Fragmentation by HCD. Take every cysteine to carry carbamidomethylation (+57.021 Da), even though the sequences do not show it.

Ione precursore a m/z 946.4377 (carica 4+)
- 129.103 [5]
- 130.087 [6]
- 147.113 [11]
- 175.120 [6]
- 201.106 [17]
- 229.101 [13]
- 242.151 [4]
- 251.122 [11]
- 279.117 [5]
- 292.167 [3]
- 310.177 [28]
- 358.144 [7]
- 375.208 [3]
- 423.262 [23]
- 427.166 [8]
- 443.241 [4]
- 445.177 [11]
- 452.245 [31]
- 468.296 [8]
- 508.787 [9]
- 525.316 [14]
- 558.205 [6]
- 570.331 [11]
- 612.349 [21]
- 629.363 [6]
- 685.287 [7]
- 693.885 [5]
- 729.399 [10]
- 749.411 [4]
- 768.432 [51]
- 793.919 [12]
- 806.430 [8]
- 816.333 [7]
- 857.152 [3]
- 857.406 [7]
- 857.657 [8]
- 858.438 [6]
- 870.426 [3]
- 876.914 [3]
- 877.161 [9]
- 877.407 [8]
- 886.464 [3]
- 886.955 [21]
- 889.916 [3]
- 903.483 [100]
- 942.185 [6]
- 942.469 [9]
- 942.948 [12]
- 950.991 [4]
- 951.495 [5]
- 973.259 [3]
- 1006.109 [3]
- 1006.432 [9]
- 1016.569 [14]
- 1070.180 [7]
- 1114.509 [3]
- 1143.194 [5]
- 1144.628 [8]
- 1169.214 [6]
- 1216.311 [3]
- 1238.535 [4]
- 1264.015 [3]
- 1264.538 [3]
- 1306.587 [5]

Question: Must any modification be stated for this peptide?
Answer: Yes, the peptide bears oxidation on M14.

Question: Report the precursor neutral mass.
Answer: 3781.722 Da, the result of (m/z minus 1.00728) times 4.

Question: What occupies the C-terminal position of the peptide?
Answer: Arginine, symbol R.

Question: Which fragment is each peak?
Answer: 175.120: y1 +R; 468.296: y4 +PPV; 525.316: y5 +G; 612.349: y6 +S; 749.411: y7 +H; 375.208: y7++; 806.430: y8 +G; 903.483: y9 +P; 452.245: y9++; 1016.569: y10 +L; 508.787: y10++; 1144.628: y11 +Q; 629.363: y12++ +L; 693.885: y13++ +E; 729.399: y14++ +A; 793.919: y15++ +E; 858.438: y16++ +E; 886.955: y17++ +G; 950.991: y18++ +Q; 886.464: y9-NH3; 443.241: y9-H2O++; 942.469: y18-NH3++; 942.185: precursor-NH3++++; 242.151: internal LQ; 951.495: y18++ 13C

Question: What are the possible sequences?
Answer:
* ETWGELIEKCLESM(ox)CQGEEAELQLPGHSGPPVR (0.90)

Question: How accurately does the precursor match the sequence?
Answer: Calculated m/z: 946.4419; error: -4.5 ppm.